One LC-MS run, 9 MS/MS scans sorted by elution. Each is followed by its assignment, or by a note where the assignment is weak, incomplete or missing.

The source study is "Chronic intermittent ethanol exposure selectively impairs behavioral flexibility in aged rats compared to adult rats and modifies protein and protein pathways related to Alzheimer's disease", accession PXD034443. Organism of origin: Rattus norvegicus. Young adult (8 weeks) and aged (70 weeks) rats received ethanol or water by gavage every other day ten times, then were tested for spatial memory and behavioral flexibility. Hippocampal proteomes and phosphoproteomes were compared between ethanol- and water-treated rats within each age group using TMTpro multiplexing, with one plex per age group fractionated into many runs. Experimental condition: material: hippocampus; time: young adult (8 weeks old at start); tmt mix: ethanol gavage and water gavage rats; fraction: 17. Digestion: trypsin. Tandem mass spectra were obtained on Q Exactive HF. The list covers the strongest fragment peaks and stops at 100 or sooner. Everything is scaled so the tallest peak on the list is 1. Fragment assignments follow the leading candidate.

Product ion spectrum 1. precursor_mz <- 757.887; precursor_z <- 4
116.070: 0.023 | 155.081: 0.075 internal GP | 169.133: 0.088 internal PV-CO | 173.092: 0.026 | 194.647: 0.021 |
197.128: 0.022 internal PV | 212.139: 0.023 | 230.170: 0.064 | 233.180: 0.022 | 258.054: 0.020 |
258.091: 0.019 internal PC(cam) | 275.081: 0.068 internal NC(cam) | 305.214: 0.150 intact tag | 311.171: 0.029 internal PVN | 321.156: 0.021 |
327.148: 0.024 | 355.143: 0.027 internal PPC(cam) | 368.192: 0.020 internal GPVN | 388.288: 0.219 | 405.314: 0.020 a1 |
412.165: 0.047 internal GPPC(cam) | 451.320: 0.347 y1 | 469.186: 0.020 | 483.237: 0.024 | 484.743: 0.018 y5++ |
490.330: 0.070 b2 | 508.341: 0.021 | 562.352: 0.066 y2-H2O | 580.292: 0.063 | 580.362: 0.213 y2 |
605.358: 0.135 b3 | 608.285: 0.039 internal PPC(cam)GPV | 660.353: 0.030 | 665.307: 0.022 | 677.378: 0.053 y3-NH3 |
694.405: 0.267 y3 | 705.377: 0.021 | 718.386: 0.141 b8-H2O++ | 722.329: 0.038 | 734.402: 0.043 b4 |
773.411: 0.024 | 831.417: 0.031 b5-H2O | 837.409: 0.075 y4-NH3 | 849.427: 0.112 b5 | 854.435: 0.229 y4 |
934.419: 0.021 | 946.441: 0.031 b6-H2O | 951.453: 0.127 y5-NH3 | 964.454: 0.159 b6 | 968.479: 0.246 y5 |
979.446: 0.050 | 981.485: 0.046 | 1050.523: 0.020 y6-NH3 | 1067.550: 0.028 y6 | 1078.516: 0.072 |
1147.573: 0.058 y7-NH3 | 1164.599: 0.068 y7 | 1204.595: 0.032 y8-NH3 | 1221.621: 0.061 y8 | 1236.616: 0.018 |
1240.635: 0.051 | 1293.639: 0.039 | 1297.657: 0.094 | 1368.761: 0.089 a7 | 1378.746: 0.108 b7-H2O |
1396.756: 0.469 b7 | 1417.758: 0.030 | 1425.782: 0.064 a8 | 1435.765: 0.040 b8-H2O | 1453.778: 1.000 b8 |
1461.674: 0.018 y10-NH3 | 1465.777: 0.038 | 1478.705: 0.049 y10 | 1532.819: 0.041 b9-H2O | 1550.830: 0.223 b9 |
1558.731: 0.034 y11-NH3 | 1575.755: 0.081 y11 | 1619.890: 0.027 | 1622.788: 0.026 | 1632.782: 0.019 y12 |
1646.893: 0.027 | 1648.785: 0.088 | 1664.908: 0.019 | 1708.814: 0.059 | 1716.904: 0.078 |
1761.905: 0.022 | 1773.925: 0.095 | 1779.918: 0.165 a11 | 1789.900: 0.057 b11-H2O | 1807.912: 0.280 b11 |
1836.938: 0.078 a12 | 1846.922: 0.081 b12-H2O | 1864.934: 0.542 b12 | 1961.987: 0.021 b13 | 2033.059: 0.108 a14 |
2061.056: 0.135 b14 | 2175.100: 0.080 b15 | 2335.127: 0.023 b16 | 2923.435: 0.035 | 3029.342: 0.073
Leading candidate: K(tmtpro)GDEDDK(tmtpro)GPPC(cam)GPVNC(cam)NEK(tmtpro)
Est. probability: 60%
Other candidates: (tmtpro)-KGDEDDK(tmtpro)GPPC(cam)GPVNC(cam)NEK(tmtpro) - 35%
Positional isomers that this scan does not fully resolve.
Organism: Rattus norvegicus

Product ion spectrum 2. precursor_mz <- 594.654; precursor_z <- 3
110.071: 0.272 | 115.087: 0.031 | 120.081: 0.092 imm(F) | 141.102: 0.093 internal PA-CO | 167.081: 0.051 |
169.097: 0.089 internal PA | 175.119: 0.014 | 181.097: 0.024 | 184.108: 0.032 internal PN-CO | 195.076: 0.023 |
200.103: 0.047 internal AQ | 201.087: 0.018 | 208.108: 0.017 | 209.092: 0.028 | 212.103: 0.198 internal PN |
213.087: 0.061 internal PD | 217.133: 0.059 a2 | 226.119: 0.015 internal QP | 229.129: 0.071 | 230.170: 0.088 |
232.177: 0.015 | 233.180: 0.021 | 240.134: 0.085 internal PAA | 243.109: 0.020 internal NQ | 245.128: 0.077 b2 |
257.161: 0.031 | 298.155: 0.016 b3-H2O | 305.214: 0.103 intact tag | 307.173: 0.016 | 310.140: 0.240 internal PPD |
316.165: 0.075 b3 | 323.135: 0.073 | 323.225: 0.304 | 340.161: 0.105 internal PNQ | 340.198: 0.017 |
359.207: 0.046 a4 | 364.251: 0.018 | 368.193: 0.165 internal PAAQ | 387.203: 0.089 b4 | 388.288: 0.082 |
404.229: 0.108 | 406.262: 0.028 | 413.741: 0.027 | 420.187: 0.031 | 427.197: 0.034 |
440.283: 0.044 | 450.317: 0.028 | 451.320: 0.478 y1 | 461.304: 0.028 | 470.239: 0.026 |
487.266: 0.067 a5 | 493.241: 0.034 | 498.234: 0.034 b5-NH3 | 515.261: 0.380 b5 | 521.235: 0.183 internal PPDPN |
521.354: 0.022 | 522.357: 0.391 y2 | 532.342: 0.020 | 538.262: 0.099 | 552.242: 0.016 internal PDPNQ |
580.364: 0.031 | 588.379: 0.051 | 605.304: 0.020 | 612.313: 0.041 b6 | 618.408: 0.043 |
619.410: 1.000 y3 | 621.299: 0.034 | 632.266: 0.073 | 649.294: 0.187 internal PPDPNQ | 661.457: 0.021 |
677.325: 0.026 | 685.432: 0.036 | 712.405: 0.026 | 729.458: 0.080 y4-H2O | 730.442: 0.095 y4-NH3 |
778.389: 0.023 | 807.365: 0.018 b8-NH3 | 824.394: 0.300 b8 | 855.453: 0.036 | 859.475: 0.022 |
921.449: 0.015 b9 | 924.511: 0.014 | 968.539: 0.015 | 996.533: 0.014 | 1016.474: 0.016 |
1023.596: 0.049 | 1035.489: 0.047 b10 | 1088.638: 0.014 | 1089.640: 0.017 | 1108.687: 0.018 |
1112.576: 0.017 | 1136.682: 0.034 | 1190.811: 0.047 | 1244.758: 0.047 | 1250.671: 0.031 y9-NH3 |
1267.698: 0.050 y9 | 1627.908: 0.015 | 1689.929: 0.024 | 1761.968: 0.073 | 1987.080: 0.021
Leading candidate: FPAAQPPDPNQPAK(tmtpro)
Est. probability: 99%
Other candidates: none
Bond coverage: 11 of 13 | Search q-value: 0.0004

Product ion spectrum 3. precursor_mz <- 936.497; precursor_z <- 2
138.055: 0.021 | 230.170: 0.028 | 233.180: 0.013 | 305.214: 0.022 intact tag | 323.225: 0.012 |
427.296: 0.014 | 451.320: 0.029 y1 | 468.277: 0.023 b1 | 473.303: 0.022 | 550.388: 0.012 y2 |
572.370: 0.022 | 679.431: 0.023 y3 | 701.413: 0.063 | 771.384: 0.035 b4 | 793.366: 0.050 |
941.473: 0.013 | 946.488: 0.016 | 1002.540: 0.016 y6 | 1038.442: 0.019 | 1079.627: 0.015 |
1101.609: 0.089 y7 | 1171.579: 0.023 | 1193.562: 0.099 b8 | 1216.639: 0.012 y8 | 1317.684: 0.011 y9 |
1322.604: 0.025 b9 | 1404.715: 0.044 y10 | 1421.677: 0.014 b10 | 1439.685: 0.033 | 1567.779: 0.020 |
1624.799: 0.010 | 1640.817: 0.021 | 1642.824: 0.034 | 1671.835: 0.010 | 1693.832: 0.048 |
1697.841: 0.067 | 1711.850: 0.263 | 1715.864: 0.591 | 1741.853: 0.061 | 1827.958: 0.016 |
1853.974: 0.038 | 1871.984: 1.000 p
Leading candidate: (tmtpro)-YSTDVSVDEVK(tmtpro) plus a sodium ion in place of a proton (+21.982 Da), site not determined
Est. probability: 40%
Other candidates: none

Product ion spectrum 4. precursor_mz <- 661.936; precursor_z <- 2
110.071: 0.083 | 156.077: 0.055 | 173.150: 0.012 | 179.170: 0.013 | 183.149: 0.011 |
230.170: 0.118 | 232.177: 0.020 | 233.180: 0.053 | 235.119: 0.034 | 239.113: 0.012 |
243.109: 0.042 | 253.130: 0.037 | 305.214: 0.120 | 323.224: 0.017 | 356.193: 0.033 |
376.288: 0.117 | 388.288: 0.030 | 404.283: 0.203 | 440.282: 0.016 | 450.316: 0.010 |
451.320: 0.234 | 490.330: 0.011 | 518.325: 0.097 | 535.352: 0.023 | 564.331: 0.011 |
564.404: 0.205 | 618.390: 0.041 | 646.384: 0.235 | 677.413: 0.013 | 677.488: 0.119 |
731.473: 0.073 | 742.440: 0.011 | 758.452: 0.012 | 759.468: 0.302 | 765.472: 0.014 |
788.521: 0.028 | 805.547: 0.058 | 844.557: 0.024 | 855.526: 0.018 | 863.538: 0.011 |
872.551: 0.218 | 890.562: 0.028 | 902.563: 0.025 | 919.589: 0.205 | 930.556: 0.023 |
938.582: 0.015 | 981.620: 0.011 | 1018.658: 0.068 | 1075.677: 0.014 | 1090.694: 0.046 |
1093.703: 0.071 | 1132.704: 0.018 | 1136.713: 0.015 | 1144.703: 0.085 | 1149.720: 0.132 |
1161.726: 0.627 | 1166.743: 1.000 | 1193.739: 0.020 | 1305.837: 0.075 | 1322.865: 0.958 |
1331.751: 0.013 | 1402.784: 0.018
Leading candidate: unknown

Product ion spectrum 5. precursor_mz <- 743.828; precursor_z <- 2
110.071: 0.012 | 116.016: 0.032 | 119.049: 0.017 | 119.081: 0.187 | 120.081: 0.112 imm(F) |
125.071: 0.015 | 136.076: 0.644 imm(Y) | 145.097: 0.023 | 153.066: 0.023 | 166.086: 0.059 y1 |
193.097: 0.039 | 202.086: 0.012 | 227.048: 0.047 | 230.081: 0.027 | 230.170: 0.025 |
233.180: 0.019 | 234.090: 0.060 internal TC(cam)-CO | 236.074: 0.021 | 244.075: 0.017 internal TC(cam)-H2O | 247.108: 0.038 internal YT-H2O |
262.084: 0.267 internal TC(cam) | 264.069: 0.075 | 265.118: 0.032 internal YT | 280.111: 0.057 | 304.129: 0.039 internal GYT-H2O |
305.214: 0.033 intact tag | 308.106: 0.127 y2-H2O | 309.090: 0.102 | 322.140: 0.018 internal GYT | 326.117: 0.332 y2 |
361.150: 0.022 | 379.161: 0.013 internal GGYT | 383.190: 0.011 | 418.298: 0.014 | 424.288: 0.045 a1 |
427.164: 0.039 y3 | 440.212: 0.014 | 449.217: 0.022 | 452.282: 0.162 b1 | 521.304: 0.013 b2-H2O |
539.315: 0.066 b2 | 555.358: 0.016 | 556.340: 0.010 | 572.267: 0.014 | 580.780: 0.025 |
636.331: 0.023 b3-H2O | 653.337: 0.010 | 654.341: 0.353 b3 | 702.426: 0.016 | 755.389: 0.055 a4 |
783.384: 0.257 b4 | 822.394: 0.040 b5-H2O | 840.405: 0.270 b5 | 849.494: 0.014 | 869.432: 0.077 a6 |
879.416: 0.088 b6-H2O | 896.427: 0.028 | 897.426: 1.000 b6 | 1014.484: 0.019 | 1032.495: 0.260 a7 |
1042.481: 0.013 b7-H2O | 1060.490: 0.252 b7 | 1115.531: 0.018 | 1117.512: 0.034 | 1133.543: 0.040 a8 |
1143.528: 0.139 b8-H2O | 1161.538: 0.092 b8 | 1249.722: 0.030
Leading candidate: (tmtpro)-FSDEGGYTC(cam)F
Est. probability: 99%
Other candidates: none
Bond coverage: 9 of 9 | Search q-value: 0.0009 | Organism: Rattus norvegicus

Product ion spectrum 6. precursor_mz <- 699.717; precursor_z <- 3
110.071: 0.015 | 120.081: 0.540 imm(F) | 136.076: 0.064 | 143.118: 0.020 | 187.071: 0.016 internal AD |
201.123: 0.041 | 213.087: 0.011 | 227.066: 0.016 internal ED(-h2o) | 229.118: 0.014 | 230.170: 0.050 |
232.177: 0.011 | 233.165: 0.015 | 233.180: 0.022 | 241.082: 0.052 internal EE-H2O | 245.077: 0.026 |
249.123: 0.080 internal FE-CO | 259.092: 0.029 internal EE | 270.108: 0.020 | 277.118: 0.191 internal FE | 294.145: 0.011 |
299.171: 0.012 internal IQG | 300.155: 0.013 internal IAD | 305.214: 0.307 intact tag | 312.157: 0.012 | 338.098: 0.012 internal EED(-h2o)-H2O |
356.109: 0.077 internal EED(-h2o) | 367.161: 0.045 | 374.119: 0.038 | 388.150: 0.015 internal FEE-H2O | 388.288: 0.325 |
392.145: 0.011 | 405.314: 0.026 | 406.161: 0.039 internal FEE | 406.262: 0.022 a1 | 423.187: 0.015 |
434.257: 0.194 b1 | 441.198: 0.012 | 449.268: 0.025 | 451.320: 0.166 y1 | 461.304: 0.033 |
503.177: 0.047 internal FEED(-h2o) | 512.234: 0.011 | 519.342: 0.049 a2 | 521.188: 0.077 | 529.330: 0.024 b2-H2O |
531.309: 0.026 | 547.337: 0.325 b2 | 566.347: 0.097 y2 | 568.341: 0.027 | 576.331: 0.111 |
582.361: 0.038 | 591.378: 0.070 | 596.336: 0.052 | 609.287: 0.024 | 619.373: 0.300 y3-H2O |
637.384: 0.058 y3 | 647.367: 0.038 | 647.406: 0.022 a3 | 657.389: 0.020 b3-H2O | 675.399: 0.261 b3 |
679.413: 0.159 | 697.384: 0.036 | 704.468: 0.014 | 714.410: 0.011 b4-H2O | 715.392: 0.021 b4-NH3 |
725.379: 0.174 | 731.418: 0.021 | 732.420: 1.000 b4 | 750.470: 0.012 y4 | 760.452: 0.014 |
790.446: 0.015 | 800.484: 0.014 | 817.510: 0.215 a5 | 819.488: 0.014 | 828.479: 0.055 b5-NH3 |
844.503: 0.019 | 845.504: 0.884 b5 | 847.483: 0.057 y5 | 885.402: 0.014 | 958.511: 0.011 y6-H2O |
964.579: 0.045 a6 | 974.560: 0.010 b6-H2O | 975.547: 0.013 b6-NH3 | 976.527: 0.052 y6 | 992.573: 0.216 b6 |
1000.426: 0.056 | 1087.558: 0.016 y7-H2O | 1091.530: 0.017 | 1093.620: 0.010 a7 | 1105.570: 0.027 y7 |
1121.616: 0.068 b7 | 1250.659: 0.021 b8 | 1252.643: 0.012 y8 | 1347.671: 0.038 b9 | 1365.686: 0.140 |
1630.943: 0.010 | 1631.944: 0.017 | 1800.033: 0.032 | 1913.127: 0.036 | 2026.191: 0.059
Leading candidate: (tmtpro)-EIQGLFEED(-h2o)IADK(tmtpro)
Est. probability: 85%
Other candidates: none
Bond coverage: 12 of 12 | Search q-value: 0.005 | Organism: Rattus norvegicus

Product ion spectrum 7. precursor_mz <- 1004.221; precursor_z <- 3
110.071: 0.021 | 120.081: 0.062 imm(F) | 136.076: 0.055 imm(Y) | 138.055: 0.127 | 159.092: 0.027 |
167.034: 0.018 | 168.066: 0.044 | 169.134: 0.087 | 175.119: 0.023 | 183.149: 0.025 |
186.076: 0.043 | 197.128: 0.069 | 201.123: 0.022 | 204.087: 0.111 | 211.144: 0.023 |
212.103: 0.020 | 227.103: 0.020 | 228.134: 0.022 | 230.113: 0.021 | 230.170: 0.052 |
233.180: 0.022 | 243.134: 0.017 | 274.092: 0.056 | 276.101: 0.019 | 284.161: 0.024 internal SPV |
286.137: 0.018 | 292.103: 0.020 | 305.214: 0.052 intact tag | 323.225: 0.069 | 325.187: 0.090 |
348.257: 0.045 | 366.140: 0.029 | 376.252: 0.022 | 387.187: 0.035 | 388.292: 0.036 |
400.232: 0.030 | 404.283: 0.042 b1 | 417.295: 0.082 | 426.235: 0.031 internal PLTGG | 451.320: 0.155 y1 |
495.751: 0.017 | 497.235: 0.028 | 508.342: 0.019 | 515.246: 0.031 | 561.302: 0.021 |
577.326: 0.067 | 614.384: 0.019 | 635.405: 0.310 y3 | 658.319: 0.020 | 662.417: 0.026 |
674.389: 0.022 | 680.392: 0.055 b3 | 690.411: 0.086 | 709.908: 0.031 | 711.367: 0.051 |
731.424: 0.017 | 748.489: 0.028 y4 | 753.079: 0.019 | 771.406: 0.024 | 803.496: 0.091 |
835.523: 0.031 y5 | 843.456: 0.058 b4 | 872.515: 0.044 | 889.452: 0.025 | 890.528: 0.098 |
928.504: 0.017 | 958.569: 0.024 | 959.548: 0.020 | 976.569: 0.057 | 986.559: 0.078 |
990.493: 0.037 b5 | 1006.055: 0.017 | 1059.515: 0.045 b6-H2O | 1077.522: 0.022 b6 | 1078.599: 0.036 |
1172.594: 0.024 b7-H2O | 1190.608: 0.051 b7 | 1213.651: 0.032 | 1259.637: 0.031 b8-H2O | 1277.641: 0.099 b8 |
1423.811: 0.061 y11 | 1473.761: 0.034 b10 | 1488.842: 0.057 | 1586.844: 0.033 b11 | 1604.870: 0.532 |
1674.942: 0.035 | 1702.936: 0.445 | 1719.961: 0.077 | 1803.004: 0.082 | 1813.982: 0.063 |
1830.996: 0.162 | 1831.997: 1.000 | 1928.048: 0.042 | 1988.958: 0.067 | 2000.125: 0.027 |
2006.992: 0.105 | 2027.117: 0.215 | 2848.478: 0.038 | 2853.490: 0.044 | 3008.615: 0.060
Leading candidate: (tmtpro)-VFEYM(ox)SLSPVIPLTGGYSIPSK(tmtpro) via the M+1 peak
Est. probability: 99%
Other candidates: none
Bond coverage: 13 of 21 | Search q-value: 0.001 | Organism: Rattus norvegicus

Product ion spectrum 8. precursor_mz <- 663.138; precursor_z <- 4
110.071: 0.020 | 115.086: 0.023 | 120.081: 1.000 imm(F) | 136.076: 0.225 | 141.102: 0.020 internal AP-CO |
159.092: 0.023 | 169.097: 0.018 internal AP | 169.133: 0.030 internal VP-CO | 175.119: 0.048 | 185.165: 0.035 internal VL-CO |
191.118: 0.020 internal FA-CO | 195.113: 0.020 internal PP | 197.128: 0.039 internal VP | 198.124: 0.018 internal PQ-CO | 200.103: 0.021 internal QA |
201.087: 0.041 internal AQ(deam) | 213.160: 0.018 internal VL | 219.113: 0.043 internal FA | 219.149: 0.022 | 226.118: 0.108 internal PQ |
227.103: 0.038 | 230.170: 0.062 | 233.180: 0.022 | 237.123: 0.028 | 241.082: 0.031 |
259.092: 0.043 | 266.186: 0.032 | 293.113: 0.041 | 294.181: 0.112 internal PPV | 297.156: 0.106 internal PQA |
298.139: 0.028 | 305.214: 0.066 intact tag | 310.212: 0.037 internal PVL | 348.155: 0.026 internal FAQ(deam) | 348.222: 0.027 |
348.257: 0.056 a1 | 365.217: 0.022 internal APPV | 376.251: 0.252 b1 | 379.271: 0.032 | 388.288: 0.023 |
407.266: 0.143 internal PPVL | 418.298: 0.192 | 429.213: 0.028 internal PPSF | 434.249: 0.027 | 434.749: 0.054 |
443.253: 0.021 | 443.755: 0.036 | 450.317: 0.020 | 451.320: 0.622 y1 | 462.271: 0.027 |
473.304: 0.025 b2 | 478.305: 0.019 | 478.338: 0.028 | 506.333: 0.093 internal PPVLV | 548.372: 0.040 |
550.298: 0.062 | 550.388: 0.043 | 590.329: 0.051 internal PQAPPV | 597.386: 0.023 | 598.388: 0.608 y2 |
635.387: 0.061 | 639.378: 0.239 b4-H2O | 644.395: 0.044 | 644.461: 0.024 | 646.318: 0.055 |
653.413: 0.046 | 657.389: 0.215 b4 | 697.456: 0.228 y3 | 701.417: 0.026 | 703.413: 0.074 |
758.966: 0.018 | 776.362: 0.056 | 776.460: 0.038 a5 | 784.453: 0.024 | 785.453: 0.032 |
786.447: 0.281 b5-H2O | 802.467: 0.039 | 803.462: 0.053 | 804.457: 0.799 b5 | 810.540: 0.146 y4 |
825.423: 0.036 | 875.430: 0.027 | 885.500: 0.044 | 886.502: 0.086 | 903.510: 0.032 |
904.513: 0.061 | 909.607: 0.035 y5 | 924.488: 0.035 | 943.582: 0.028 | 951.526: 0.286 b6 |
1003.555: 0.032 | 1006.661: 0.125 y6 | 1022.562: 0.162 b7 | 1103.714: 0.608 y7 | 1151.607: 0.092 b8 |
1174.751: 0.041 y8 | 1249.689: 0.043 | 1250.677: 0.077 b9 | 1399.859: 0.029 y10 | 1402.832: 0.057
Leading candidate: (tmtpro)-APPSFFAQ(deam)VPQAPPVLVFK(tmtpro)
Est. probability: 98%
Other candidates: none
Bond coverage: 16 of 18 | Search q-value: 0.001 | Organism: Rattus norvegicus

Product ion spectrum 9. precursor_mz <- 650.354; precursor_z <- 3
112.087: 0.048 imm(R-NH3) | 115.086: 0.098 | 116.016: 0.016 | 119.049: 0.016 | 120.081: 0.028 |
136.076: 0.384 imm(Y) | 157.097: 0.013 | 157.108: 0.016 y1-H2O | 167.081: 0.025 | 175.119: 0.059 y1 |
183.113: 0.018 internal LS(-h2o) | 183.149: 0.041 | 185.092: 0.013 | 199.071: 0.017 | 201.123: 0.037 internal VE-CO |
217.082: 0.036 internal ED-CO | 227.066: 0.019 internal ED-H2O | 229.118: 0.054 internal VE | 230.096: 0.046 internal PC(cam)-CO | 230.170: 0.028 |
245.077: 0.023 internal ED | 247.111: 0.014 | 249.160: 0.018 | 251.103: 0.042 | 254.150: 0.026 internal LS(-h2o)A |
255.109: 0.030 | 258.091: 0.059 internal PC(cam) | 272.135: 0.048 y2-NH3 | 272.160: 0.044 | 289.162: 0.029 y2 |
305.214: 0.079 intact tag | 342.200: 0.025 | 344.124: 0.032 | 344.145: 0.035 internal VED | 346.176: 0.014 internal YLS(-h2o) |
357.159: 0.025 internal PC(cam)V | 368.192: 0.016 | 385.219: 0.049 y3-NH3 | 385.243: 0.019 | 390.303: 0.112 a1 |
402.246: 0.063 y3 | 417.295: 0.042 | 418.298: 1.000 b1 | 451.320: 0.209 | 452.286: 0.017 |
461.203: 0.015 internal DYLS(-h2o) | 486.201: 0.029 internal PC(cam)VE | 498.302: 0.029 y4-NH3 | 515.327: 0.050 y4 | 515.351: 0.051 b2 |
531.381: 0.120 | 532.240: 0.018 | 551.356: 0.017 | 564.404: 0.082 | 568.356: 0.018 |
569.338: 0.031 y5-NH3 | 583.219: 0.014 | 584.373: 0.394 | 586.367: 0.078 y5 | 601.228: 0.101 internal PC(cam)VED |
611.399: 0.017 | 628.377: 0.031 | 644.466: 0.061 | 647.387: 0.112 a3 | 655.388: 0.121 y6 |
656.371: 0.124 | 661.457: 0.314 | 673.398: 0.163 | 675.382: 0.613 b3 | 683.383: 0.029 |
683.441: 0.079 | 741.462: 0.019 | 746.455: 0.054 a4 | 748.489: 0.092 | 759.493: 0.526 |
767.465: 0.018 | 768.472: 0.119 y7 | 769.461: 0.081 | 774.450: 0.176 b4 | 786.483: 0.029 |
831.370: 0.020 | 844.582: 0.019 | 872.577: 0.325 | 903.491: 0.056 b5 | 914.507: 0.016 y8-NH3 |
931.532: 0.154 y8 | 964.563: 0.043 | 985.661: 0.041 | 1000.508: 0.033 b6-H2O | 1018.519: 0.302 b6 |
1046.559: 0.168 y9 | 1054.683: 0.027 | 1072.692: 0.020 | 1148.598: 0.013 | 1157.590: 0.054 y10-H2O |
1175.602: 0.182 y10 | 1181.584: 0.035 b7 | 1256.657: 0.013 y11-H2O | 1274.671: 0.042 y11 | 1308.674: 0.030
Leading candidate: (tmtpro)-LPC(cam)VEDYLS(-h2o)AILNR
Est. probability: 40%
Other candidates: none